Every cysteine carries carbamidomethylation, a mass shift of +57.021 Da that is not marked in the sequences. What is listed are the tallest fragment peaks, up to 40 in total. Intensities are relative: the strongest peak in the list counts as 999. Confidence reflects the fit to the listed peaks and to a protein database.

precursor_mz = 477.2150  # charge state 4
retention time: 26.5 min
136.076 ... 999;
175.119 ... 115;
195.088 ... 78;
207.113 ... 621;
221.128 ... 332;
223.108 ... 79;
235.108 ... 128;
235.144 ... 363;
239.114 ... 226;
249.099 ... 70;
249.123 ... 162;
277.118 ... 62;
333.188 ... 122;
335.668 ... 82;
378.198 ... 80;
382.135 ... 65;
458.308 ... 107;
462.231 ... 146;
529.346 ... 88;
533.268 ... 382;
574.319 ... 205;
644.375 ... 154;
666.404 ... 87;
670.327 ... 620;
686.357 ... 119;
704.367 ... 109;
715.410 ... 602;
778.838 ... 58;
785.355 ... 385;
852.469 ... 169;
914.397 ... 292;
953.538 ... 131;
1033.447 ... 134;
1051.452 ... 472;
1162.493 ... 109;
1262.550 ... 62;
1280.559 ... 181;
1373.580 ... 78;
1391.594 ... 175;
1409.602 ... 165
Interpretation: IYSFDTEHENHAEASR (prob. 0.90)
Theoretical neutral mass: 1904.8289 Da
Intensity explained: 36%
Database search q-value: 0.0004
Protein: Phosphoribosyl transferase (TPE_1884, S6A0T5)
Neutral mass: 1904.831 Da
Order taken from the database: I1-D5, T6-N10, A14-S15
Peak annotations:
| m/z | ion |
|---|---|
| 136.076 | immonium Y |
| 670.327 | y6 |
| 533.268 | y5 |
| 1280.559 | y11 |
| 462.231 | y4 |
| 1033.447 | y9-NH3 |
| 333.188 | y3 |
| 175.119 | y1 |
| 1162.493 | y10-NH3 |
| 335.668 | y6^2+ |
| 223.108 | y4-NH3^2+ |
| 1373.580 | b11 |
| 1262.550 | y11-H2O |
Looks chimeric with: THAADILGR, charge 2, m/z 477.26; its peaks: b2 239.114, y4 458.308, y6 644.375, y7 715.410, y8 852.469

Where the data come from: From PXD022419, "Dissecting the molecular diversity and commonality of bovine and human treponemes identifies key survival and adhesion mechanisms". Peptides were generated by digestion with trypsin. Tandem mass spectra were obtained on Q Exactive.